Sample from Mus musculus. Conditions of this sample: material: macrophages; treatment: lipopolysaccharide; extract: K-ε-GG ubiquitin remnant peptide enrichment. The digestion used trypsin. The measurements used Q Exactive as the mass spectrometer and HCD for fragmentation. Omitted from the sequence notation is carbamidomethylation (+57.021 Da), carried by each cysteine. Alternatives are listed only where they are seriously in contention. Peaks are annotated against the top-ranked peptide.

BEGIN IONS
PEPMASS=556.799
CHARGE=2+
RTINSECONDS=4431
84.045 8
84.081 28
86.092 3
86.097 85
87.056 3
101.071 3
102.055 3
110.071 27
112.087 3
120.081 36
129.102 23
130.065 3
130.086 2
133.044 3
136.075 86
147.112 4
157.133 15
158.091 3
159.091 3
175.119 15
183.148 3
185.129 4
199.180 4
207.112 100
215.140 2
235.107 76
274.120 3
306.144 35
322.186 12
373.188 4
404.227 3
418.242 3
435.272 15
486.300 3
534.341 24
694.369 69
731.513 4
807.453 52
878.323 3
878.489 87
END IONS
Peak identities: [(175.119, "y1"), (322.186, "y2"), (435.272, "y3"), (534.341, "y4"), (694.369, "y5"), (807.453, "y6"), (404.227, "y6++"), (878.489, "y7"), (235.107, "b2"), (306.144, "b3"), (158.091, "y1-NH3"), (418.242, "y3-NH3"), (207.112, "a2"), (157.133, "int(AL-CO)"), (185.129, "int(AL)"), (274.120, "int(LC)"), (373.188, "int(LCV)"), (86.097, "L/I immonium"), (112.087, "R-NH3 immonium"), (120.081, "F immonium"), (133.044, "C(cam) immonium"), (136.075, "Y immonium")]
Proposed peptide: AYALCVLFR (confidence 99%)
Mods: only the fixed ones; Chemical formula: C52H81N13O12S; Calculated mass: 1111.5848 Da; Bonds covered: 7 of 8; Protein: Phosphatidylinositol 3,4,5-trisphosphate 5-phosphatase 1 (Inpp5d, Q9ES52); Organism: Mus musculus; Order not fixed by the main ion series: A1-Y2